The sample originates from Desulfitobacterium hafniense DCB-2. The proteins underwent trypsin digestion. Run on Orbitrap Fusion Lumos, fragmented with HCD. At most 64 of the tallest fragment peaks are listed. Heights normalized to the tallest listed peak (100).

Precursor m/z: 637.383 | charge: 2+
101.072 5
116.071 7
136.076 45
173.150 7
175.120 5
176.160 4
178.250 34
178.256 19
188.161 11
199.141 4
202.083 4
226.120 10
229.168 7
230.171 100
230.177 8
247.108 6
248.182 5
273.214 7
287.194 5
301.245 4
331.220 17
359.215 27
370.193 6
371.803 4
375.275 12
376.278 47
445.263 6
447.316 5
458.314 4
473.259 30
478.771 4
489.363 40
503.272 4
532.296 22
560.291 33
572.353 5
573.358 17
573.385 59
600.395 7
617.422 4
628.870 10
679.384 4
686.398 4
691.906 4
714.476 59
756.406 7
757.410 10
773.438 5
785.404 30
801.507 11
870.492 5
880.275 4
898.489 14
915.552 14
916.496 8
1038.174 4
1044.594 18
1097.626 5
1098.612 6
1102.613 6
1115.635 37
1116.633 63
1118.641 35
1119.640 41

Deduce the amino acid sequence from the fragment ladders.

Precursor m/z 637.383, charge 2+, neutral mass 1272.751 Da.

y ions in order from the C-terminus, measured from water plus a proton (19.018):
y1 376.278: +357.260 = K(+229.16)
y2 489.363: +113.085 = L/I
y3 617.422: +128.059 = Q
y4 714.476: +97.054 = P
y5 801.507: +87.031 = S
y6 915.552: +114.045 = N
MH+ minus the last y ion: 358.21 = E with the terminal +229.16

b-ion ladder, read starting at the N-terminus, from a single proton (1.007):
b1 359.215: +358.208 = E with the terminal +229.16
b2 473.259: +114.044 = N
b3 560.291: +87.032 = S
b5 785.404: +225.113 = a gap (could be P + Q, in either order)
b6 898.489: +113.085 = L/I
The last b ion falls 357.26 short of MH+ minus water, which corresponds to K(+229.16)

We match the spectrum to (tmt)-ENSPQLK(tmt), calculated mass 1272.744 Da. Caveat: nothing in these steps tells L from I.

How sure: secure, 99%
What each peak is: {"230.171": "tag ion", "714.476": "y4", "376.278": "y1", "489.363": "y2", "560.291": "b3", "473.259": "b2", "785.404": "b5", "359.215": "b1", "532.296": "a3", "331.220": "a1", "898.489": "b6", "915.552": "y6", "801.507": "y5", "628.870": "p-NH3++", "757.410": "a5", "600.395": "y3-NH3", "445.263": "a2", "101.072": "Imm-Q", "870.492": "a6", "617.422": "y3"}